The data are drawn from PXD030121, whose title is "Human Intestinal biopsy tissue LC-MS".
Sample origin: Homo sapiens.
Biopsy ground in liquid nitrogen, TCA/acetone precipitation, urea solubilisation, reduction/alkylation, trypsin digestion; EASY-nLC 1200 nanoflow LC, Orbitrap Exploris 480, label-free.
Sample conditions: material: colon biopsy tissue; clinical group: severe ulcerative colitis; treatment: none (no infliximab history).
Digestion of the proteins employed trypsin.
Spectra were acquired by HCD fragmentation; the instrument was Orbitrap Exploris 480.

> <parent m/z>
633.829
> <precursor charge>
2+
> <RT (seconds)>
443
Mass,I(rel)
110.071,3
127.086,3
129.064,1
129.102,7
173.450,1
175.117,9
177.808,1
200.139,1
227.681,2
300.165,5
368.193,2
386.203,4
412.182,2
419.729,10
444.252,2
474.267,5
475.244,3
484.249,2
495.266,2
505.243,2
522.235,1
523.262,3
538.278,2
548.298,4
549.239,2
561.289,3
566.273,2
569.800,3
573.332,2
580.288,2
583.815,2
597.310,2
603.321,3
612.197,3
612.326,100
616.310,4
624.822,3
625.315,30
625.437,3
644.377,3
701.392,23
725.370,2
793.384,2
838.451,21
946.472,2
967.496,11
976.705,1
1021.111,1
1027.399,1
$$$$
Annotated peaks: 110.071: imm H | 129.064: b2 | 175.117: y1 | 300.165: b3 | 386.203: y3-NH3 | 412.182: b4-NH3 | 419.729: y8++ | 474.267: y4 | 475.244: y9-H2O++ | 484.249: y9++ | 549.239: b5-NH3 | 561.289: y10-NH3++ | 566.273: b5 | 569.800: y10++ | 573.332: y5 | 624.822: precursor-H2O++ | 625.315: precursor-NH3++ | 644.377: y6 | 701.392: y7 | 793.384: b8 | 838.451: y8 | 946.472: b10-NH3 | 967.496: y9
Call: GAK(+43.01)EHGAVAVER, medium, 80%; or (+43.01)-GAKEHGAVAVER, very low, 10%
Localization is not certain.
Protein: NSFL1 cofactor p47 (NSFL1C, Q9UNZ2)
Species: Homo sapiens
Precursor neutral mass: 1265.643 Da